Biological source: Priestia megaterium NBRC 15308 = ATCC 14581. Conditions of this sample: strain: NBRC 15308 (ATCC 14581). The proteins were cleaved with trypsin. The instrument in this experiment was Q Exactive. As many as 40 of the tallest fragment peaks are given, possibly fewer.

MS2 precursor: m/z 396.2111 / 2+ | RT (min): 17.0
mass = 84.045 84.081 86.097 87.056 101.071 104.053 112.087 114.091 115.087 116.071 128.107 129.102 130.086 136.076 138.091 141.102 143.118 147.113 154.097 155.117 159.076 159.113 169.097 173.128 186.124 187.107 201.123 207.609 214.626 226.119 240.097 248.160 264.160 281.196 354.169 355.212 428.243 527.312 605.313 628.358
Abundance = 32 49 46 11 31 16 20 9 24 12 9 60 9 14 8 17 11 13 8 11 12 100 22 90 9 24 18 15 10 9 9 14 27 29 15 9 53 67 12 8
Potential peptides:
- SVDIETK [0.90]
Elemental formula: C33H58N8O14
Error: +0.5 ppm
Explained intensity: 40%
Backbone bonds with an ion: 3 of 6
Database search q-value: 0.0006
From protein: Chorismate synthase (aroC, A0A0B6AI76)
Position in protein: 324-330
Observed mass: 790.408 Da
Residues the ladder does not order: S1-V2, D3-E5
What each peak is:
84.045 → E-H2O immonium
84.081 → K-NH3 immonium
86.097 → L/I immonium
129.102 → y1-H2O
130.086 → y1-NH3
147.113 → y1
159.113 → a2
169.097 → b2-H2O
187.107 → b2
248.160 → y2
605.313 → y5